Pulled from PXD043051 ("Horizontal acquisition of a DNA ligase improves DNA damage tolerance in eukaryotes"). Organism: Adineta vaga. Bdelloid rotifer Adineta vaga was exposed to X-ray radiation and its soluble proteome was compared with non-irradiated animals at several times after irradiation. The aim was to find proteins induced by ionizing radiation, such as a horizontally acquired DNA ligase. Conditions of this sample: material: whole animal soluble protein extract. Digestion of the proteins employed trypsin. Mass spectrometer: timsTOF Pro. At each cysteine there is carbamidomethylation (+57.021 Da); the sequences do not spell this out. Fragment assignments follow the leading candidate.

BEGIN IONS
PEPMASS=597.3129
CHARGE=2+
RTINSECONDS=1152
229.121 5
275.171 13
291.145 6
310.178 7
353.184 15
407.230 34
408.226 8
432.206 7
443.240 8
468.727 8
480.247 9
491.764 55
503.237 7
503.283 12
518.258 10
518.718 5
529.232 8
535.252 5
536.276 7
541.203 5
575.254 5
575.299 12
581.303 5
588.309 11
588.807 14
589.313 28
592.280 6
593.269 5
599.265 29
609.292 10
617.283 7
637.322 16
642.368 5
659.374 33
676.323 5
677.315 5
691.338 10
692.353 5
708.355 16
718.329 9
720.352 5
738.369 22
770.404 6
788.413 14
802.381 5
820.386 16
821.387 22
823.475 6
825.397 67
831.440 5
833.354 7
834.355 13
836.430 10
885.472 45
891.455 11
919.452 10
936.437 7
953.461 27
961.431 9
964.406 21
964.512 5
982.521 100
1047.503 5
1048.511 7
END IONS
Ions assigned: y9 982.521; y9++ 491.764; y8 885.472; y6 659.374; b8 820.386; parent-NH3++ 588.807; y7 788.413; y2 275.171; y4 503.283; parent-H2O++ 588.309; a9 891.455; b7 691.338; b9 919.452; internal-PPEGVE 609.292; internal-PPEGV 480.247; y8++ 443.240; b3-H2O 291.145; b6 592.280; y7-H2O 770.404; b5 535.252; b8-H2O 802.381; b10 1047.503; y9-H2O 964.512; b6-NH3 575.254
Proposed peptides:
1. QT[Dehydrated]PPEGVEVQK (prob. 90%)
Modified residues: dehydration on T2 | Formula: C52H84N14O18 | Calculated mass: 1192.6088 Da | Backbone bonds with an ion: 9 of 10 | Measured neutral mass: 1192.611 Da | Residues the ladder does not order: Q1-T2